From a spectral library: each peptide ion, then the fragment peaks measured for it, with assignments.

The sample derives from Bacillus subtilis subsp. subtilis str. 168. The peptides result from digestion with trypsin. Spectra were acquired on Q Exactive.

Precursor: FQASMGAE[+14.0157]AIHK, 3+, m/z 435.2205
101.072	7	imm. Q
102.056	3	?
103.055	5	?
104.053	17	imm. M
110.072	22	imm. H
116.071	17	?
120.081	100	imm. F
129.066	3	int(GA)
129.102	13	y1-H2O
130.086	7	y1-NH3
131.081	4	int(AS-CO)
136.076	4	?
143.082	9	?
143.118	3	?
147.113	14	y1
155.082	3	?
155.118	4	?
156.077	5	?
159.076	3	int(AS)
165.102	26	?
172.109	3	int(QA-CO)
186.092	2	?
187.144	74	?
189.069	2	int(MG)
191.084	7	?
197.128	2	?
200.104	2	int(QA)
200.140	11	?
204.135	3	?
210.817	9	?
215.103	2	int(AE[+14.0157])
215.140	10	?
242.081	4	?
248.160	3	?
251.151	4	int(IH)
255.099	2	?
259.108	4	b2-NH3
266.161	11	y2-H2O
276.133	11	b2
283.104	4	?
284.172	21	y2
317.219	3	?
322.187	4	int(AIH)
325.151	3	?
347.174	3	b3
368.190	2	?
371.204	2	?
379.201	3	?
396.186	5	?
397.253	3	y3
416.191	2	b4-H2O
458.172	3	?
468.292	8	y4
471.254	2	?
481.277	3	?
542.293	11	?
565.309	1	?
593.332	2	y5-H2O
611.353	8	y5
641.327	3	?
655.378	42	?
682.386	1	y6
739.414	20	y7
870.438	2	y8
Match probability: 90%

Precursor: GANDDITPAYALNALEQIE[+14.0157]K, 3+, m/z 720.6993
101.072	15	a2
119.050	5	?
129.066	16	b2
129.102	8	y1-H2O
130.086	13	y1-NH3
136.076	100	imm. Y
141.103	11	int(PA-CO)
147.113	25	y1
157.134	12	int(AL-CO)
158.093	9	int(AN-CO)
169.097	23	int(PA)
185.129	8	int(AL)
186.088	9	int(AN)
207.113	6	int(AY-CO)
228.135	10	int(LN)
230.078	17	int(ND)
235.108	9	int(AY)
243.109	5	b3
254.150	8	?
258.109	9	int(EQ)
258.146	5	?
270.145	8	int(TPA)
272.160	20	y2-H2O
290.171	24	y2
299.172	15	int(ALN)
332.161	17	int(PAY)
345.104	9	int(NDD)
358.137	9	b4
371.193	15	int(LEQ)
403.199	17	int(PAYA)
403.256	16	y3
428.212	6	int(NALE)
455.153	5	b5-H2O
456.136	6	b5-NH3
473.165	9	b5
504.248	7	?
514.289	7	y4-NH3
516.287	5	?
531.318	18	y4
541.225	6	?
556.279	5	?
569.220	5	b6-NH3
586.245	10	b6
630.326	7	int(PAYALN)
642.363	5	?
660.358	34	y5
670.266	5	b7-NH3
687.294	9	b7
701.364	8	?
773.443	41	y6
802.413	6	?
837.379	5	b9-H2O
838.367	5	b9-NH3
844.479	34	y7
855.383	17	b9
941.492	14	y8-NH3
958.522	61	y8
969.485	5	?
1018.464	5	?
1054.578	6	y9-NH3
1071.624	24	?
1089.485	10	b11
1142.646	18	y10
1305.719	5	y11
Match probability: 90%

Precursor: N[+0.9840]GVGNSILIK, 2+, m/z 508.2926
102.055	4	?
120.081	8	?
127.050	11	?
129.102	35	y1-H2O
130.087	21	y1-NH3
136.076	12	?
138.092	3	?
145.061	17	a2
147.113	48	y1
148.060	6	?
155.118	4	?
157.097	12	int(GV)
172.072	5	int(GN)
173.056	32	b2
173.129	6	int(SI-CO)
183.112	3	int(SI-H2O)
199.181	3	int(IL-CO)
201.123	5	int(SI)
202.083	2	int(NS)
210.305	11	?
226.119	37	?
227.102	12	?
227.176	4	int(IL)
241.093	6	int(GNS-H2O)
242.185	2	y2-H2O
244.129	22	a3
258.145	3	?
259.104	8	int(GNS)
260.197	24	y2
272.124	7	b3
301.151	3	a4
314.208	5	int(SIL)
315.167	5	int(NSI)
326.183	4	?
327.094	3	?
327.168	4	?
329.146	3	b4
354.177	11	?
355.161	3	?
365.219	3	?
372.187	11	int(GNSI)
373.280	22	y3
398.166	3	?
422.240	2	?
428.250	3	int(NSIL)
440.253	4	?
450.234	2	?
457.276	5	?
467.263	7	?
468.249	8	?
476.260	3	?
485.271	13	?
486.366	3	y4
521.307	2	?
573.398	9	y5
581.330	3	?
598.357	2	?
604.356	18	?
687.440	16	y6
726.457	2	y7-H2O
727.431	5	y7-NH3
744.462	100	y7
843.527	6	y8
900.548	3	y9
Match probability: 99%